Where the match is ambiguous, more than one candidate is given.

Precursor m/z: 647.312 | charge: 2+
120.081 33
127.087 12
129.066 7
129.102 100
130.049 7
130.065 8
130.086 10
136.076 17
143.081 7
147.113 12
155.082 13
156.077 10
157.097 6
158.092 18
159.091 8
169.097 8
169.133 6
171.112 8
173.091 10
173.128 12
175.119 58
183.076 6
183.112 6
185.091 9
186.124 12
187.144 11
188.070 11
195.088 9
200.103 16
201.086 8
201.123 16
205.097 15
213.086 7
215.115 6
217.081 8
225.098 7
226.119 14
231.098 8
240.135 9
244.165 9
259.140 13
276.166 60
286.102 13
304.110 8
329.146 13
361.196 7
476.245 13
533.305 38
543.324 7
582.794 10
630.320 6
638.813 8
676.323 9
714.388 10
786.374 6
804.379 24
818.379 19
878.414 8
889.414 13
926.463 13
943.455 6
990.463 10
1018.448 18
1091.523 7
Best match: EGFRGAAEAETR 0.99
Matched intensity: 39%
Bond coverage: 7 of 11
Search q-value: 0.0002
Observed mass: 1292.609 Da
Explained peaks: 276.166 is y2, 175.119 is y1, 120.081 is imm F, 804.379 is y8, 818.379 is b8, 158.092 is y1-NH3, 1018.448 is b10, 200.103 is internal-GAA, 889.414 is b9, 329.146 is internal-GAAE, 476.245 is y4, 259.140 is y2-NH3, 990.463 is a10, 582.794 is y11(2+), 676.323 is y6, 361.196 is internal-GFR, 943.455 is y9-NH3, 786.374 is y8-H2O

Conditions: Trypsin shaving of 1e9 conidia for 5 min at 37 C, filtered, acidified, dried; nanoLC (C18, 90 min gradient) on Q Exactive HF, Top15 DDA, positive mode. The sample: material: conidial surface peptides (trypsin shaving); medium: potato dextrose agar. Peptides were generated by digestion with trypsin. Mass spectrometer: Q Exactive HF.